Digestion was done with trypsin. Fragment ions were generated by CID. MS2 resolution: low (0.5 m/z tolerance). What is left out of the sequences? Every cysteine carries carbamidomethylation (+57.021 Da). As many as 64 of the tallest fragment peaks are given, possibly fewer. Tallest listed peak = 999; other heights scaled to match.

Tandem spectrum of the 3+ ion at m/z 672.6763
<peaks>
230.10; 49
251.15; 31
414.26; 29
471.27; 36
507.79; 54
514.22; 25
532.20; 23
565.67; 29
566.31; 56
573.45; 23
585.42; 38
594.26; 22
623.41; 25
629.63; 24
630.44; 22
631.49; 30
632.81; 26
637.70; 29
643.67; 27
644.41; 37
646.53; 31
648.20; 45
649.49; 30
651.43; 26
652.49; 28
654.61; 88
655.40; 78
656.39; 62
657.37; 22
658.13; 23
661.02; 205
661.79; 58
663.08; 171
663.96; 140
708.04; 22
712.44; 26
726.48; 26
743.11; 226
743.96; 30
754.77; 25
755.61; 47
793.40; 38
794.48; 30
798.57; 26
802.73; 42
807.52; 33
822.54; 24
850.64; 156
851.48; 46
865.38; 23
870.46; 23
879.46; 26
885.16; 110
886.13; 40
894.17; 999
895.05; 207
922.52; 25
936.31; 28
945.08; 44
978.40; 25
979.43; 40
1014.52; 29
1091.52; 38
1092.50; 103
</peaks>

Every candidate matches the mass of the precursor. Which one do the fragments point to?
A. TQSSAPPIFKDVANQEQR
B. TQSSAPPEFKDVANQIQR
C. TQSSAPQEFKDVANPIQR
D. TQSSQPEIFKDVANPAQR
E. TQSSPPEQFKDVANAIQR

Answer: D
How many b and y ions match? 4 for A, 8 for B, 4 for C, 13 for D and 9 for E.

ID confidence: 99%
Interpreted peaks:
- 471.27: y4
- 585.42: y5
- 755.61: y7
- 870.46: y8
- 573.45: y10^2
- 743.11: y13^2
- 850.64: y15^2
- 894.17: y16^2
- 230.10: b2
- 532.20: b5
- 631.49: b11^2
- 885.16: y16-H2O^2